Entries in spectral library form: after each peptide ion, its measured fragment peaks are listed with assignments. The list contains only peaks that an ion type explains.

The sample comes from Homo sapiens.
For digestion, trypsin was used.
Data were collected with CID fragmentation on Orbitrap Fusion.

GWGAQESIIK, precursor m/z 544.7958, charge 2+
(216.115, 127) a(2)
(244.111, 320) b(2)
(260.199, 68) y(2)
(301.133, 67) b(3)
(344.175, 33) a(4)
(372.170, 104) b(4)
(373.285, 23) y(3)
(423.245, 25) y(8) 2+
(460.318, 82) y(4)
(483.203, 30) b(5)-NH3
(500.230, 52) b(5)
(507.769, 16) y(9)-NH3 2+
(516.285, 38) y(9) 2+
(535.791, 346) precursor-H2O 2+
(589.361, 131) y(5)
(611.265, 15) b(6)-H2O
(612.249, 10) b(6)-NH3
(629.273, 39) b(6)
(716.304, 12) b(7)
(717.421, 225) y(6)
(788.458, 113) y(7)
(811.379, 32) b(8)-H2O
(812.363, 10) b(8)-NH3
(829.390, 54) b(8)
(845.479, 999) y(8)
(924.463, 36) b(9)-H2O
(925.455, 16) b(9)-NH3
(942.476, 141) b(9)
Confidence: 0.99

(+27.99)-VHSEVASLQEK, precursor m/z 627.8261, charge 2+
(237.136, 18) a(2)
(265.132, 40) b(2)
(352.165, 23) b(3)
(387.191, 20) y(3)-NH3
(463.198, 36) b(4)-H2O
(481.208, 56) b(4)
(564.293, 41) y(10) 2+
(580.277, 64) b(5)
(604.335, 96) y(5)
(618.821, 999) precursor-H2O 2+
(651.317, 48) b(6)
(675.373, 110) y(6)
(774.443, 90) y(7)
(833.426, 40) b(8)-H2O
(903.483, 65) y(8)
(990.518, 145) y(9)
Confidence: 0.90